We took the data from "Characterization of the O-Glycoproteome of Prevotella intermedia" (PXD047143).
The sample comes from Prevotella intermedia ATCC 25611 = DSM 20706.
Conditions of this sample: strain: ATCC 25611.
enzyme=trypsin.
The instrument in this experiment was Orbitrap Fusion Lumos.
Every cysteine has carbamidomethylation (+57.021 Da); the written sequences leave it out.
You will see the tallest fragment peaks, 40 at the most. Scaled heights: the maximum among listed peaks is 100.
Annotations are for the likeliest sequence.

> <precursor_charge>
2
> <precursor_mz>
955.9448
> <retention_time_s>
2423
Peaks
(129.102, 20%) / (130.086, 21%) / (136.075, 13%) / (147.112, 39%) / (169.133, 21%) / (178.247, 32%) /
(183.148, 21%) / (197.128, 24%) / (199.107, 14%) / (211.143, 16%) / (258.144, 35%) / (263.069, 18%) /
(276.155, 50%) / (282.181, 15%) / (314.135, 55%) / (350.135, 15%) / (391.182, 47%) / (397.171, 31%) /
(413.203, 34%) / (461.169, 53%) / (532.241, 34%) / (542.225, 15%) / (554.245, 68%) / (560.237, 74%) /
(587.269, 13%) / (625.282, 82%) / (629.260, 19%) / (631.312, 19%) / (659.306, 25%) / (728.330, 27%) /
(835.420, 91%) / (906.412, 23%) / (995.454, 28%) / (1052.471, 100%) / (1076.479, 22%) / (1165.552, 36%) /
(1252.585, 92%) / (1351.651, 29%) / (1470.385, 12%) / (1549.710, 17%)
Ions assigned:
147.112	y1 +K
276.155	y2 +E
391.182	y3 +D
554.245	y4 +Y
625.282	y5 +A
835.420	y7 +PI
995.454	y8 +C
1052.471	y9 +G
1165.552	y10 +I
1252.585	y11 +S
1351.651	y12 +V
906.412	y16^2
197.128	b2 +VP
413.203	b4 +TD
560.237	b5 +M[+15.9949]
659.306	b6 +V
1076.479	b10
129.102	y1-H2O
130.086	y1-NH3
258.144	y2-H2O
1549.710	y14-CH4SO
542.225	b5-H2O
728.330	b7-H2O
169.133	a2
532.241	a5
631.312	a6
183.148	internal-PI-CO
199.107	internal-PT
211.143	internal-PI
263.069	internal-DM[+15.9949]
282.181	internal-PIA
314.135	internal-PTD
350.135	internal-AYD
461.169	internal-PTDM[+15.9949]
136.075	imm. Y
Leading candidate: VPTDM[+15.9949]VSIGCPIAYDEK - 0.99
PTMs: oxidation on M5; Error: -2.7 ppm; Bond coverage: 14 of 16; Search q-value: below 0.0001; Precursor neutral mass: 1909.875 Da; Order not fixed by the main ion series: T3-D4, P11-I12